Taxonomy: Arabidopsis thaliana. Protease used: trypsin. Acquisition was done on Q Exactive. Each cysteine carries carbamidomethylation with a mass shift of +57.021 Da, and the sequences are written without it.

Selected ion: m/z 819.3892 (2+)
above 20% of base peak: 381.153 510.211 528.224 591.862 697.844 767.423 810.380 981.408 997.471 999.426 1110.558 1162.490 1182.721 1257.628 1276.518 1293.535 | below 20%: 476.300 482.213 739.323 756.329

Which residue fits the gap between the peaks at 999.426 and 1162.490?
Subtraction gives 163.064, which matches the residue mass of tyrosine (Y) (163.063).

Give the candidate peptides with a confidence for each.
ENHFLDDGAYMVVK
Probability: 99%
Other contenders: none in contention

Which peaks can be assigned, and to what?
b3 = 381.153, y4 = 476.300, b4-H2O = 510.211, b4 = 528.224, y12++ = 697.844, b6-NH3 = 739.323, b6 = 756.329, y7 = 767.423, precursor-H2O++ = 810.380, b9-H2O = 981.408, y9 = 997.471, b9 = 999.426, y10 = 1110.558, b10 = 1162.490, y11 = 1257.628, b11-NH3 = 1276.518, b11 = 1293.535